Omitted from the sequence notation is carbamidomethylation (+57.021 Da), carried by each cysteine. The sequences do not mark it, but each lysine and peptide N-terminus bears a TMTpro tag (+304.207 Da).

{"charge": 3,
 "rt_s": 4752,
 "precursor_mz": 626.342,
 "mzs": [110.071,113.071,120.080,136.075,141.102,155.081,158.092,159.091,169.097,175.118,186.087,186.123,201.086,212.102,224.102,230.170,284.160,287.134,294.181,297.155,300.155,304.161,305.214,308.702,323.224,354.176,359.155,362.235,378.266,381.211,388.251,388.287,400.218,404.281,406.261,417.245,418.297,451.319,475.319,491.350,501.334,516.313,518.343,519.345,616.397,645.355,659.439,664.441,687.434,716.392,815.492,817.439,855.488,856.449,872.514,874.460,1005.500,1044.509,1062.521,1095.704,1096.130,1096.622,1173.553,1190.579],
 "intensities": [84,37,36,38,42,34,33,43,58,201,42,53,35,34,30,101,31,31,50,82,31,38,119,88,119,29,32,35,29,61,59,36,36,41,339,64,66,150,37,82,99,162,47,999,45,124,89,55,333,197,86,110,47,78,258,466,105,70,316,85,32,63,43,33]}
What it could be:
1. TLPAQGMGTAEVLER - 99%
Theoretical neutral mass: 1876.0049 Da
Bond coverage: 14 of 14
Source protein: Sphingosine-1-phosphate lyase 1 (Sgpl1, Q8R0X7)
Protein positions: 115-129
Protein's organism: Mus musculus
Order taken from the database: none
Peak assignments:
519.345  b2
874.460  y8
406.261  b1
687.434  b4
1062.521  y10
872.514  b6
175.118  y1
716.392  y6
516.313  y4
645.355  y5
305.214  intact tag
817.439  y7
1005.500  y9
501.334  b2-H2O
659.439  a4
815.492  b5
297.155  internal PAQ
491.350  a2
856.449  y8-H2O
1044.509  y10-H2O
417.245  y3
169.097  internal PA
855.488  b6-NH3
616.397  b3
1173.553  y11-NH3
186.087  internal QG
141.102  internal PA-CO
304.161  y2
400.218  y3-NH3
201.086  internal AE
1190.579  y11
158.092  y1-NH3
359.155  internal GTAE
287.134  y2-NH3
300.155  internal AEV
354.176  internal PAQG
378.266  a1

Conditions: The sample was obtained from Mus musculus. Sample conditions: material: chondrocytes; extract: total protein (unenriched); fraction: 11. Proteins were digested with trypsin. MS used: Orbitrap Fusion Lumos.